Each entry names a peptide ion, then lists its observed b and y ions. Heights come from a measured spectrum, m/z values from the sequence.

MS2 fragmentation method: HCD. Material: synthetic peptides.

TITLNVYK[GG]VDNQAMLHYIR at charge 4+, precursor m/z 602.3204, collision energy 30
{1260.615, 10} <y10>|{1145.588, 9} <y9>|{989.502, 60} <y15(2+)>|{932.480, 33} <y14(2+)>|
{903.487, 19} <y7>|{882.946, 100} <y13(2+)>|{832.450, 25} <y6>|{805.445, 8} <b7>|
{801.414, 49} <y12(2+)>|{731.381, 30} <y17(3+)>|{701.409, 21} <y5>|{680.346, 44} <y11(2+)>|
{660.004, 13} <y15(3+)>|{630.811, 38} <y10(2+)>|{621.989, 7} <y14(3+)>|{588.966, 24} <y13(3+)>|
{588.325, 40} <y4>|{573.298, 19} <y9(2+)>|{452.247, 9} <y7(2+)>|{451.266, 23} <y3>|
{416.729, 6} <y6(2+)>|{316.187, 6} <b3>|{294.666, 5} <y4(2+)>|{288.203, 10} <y2>|
{215.139, 76} <b2>|{175.119, 10} <y1>

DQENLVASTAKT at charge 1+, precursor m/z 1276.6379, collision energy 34
{1161.611, 4} <y11>|{1033.552, 2} <y10>|{958.448, 2} <b9>|{904.510, 6} <y9>|
{857.400, 4} <b8>|{790.467, 5} <y8>|{770.368, 15} <b7>|{699.331, 26} <b6>|
{677.383, 18} <y7>|{600.262, 100} <b5>|{578.314, 46} <y6>|{507.277, 30} <y5>|
{487.178, 54} <b4>|{420.245, 8} <y4>|{373.135, 22} <b3>|{319.198, 7} <y3>|
{248.160, 14} <y2>|{244.093, 41} <b2>

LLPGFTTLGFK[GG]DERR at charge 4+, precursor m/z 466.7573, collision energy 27
{770.897, 56} <y12(2+)>|{742.386, 26} <y11(2+)>|{668.852, 23} <y10(2+)>|{618.328, 18} <y9(2+)>|
{567.804, 23} <y8(2+)>|{546.618, 100} <y13(3+)>|{511.262, 63} <y7(2+)>|{482.752, 6} <y6(2+)>|
{460.263, 1} <y3>|{409.217, 2} <y5(2+)>|{378.872, 3} <y8(3+)>|{341.177, 1} <y7(3+)>|
{331.220, 2} <y2>|{230.635, 13} <y3(2+)>|{227.175, 18} <b2>|{175.119, 2} <y1>|
{166.114, 3} <y2(2+)>

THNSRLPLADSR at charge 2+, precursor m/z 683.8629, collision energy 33
{1105.575, 73} <b10>|{771.436, 5} <y7>|{709.374, 5} <b6>|{658.352, 7} <y6>|
{633.339, 2} <y11(2+)>|{596.290, 5} <b5>|{262.151, 100} <y2>|{239.114, 11} <b2>|
{175.119, 9} <y1>

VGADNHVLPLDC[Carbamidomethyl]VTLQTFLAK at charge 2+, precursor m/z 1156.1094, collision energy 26
{1855.015, 4} <y16>|{1717.956, 10} <y15>|{1618.887, 39} <y14>|{1604.810, 4} <b15>|
{1505.803, 80} <y13>|{1390.678, 5} <b13>|{1295.666, 6} <y11>|{1180.639, 19} <y10>|
{1131.579, 15} <b11>|{1083.057, 4} <b20(2+)>|{1047.538, 7} <b19(2+)>|{1016.552, 4} <b10>|
{985.032, 12} <y17(2+)>|{928.011, 7} <y16(2+)>|{921.540, 5} <y8>|{917.462, 6} <b17(2+)>|
{806.416, 100} <b8>|{707.409, 4} <y6>|{693.331, 81} <b7>|{594.263, 29} <b6>|
{579.350, 10} <y5>|{478.302, 9} <y4>|{331.234, 10} <y3>|{218.150, 6} <y2>|
{147.113, 5} <y1>

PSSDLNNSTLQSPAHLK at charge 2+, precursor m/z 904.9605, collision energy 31
{1711.861, 6} <y16>|{1624.829, 6} <y15>|{1537.797, 4} <y14>|{1422.770, 13} <y13>|
{1412.665, 6} <b14>|{1309.686, 45} <y12>|{1244.575, 7} <b12>|{1195.643, 41} <y11>|
{1157.543, 7} <b11>|{1081.600, 54} <y10>|{994.568, 35} <y9>|{916.401, 6} <b9>|
{893.520, 31} <y8>|{856.434, 7} <y16(2+)>|{831.908, 8} <b16(2+)>|{815.353, 9} <b8>|
{812.918, 10} <y15(2+)>|{780.436, 29} <y7>|{775.366, 22} <b15(2+)>|{728.321, 13} <b7>|
{652.378, 71} <y6>|{614.278, 24} <b6>|{565.346, 90} <y5>|{500.235, 33} <b5>|
{468.293, 6} <y4>|{397.256, 40} <y3>|{387.151, 100} <b4>|{272.124, 8} <b3>|
{260.197, 23} <y2>|{185.092, 26} <b2>|{147.113, 11} <y1>

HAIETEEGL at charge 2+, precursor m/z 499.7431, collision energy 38
{867.384, 5} <b8>|{810.363, 4} <b7>|{681.320, 26} <b6>|{552.278, 17} <b5>|
{451.230, 33} <b4>|{322.187, 40} <b3>|{318.166, 2} <y3>|{209.103, 100} <b2>|
{189.123, 62} <y2>|{132.102, 83} <y1>

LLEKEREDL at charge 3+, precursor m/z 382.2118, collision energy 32
{918.453, 45} <y7>|{789.410, 100} <y6>|{661.315, 69} <y5>|{532.273, 21} <y4>|
{516.272, 20} <y8(2+)>|{507.267, 6} <b8(2+)>|{459.730, 25} <y7(2+)>|{395.209, 26} <y6(2+)>|
{376.171, 7} <y3>|{247.129, 4} <y2>|{132.102, 14} <y1>

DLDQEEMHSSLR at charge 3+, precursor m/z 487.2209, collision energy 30
{988.452, 24} <y8>|{859.409, 24} <y7>|{730.366, 28} <y6>|{616.272, 100} <y10(2+)>|
{599.326, 35} <y5>|{558.759, 17} <y9(2+)>|{494.729, 20} <y8(2+)>|{462.267, 35} <y4>|
{430.208, 7} <y7(2+)>|{375.235, 9} <y3>|{365.687, 9} <y6(2+)>|{344.145, 6} <b3>|
{300.167, 9} <y5(2+)>|{288.203, 2} <y2>|{229.118, 24} <b2>|{175.119, 9} <y1>

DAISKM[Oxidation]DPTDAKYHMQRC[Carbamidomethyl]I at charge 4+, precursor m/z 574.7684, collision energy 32
{1135.550, 2} <y8>|{1007.455, 11} <y7>|{891.392, 20} <y14(2+)>|{844.392, 20} <y6>|
{817.874, 15} <y13(2+)>|{777.345, 19} <b7>|{760.361, 68} <y12(2+)>|{711.834, 33} <y11(2+)>|
{707.333, 25} <y5>|{704.001, 31} <y17(3+)>|{666.306, 100} <y16(3+)>|{662.318, 25} <b6>|
{661.311, 55} <y10(2+)>|{645.306, 28} <b12(2+)>|{637.295, 27} <y15(3+)>|{603.797, 51} <y9(2+)>|
{594.597, 5} <y14(3+)>|{576.292, 16} <y4>|{568.279, 15} <y8(2+)>|{515.282, 3} <b5>|
{507.243, 47} <y12(3+)>|{504.231, 14} <y7(2+)>|{474.892, 2} <y11(3+)>|{448.234, 6} <y3>|
{441.210, 2} <y10(3+)>|{422.699, 14} <y6(2+)>|{402.867, 8} <y9(3+)>|{389.176, 2} <b7(2+)>|
{387.187, 4} <b4>|{354.170, 3} <y5(2+)>|{331.663, 2} <b6(2+)>|{300.155, 10} <b3>|
{292.133, 2} <y2>|{187.071, 51} <b2>|{132.102, 16} <y1>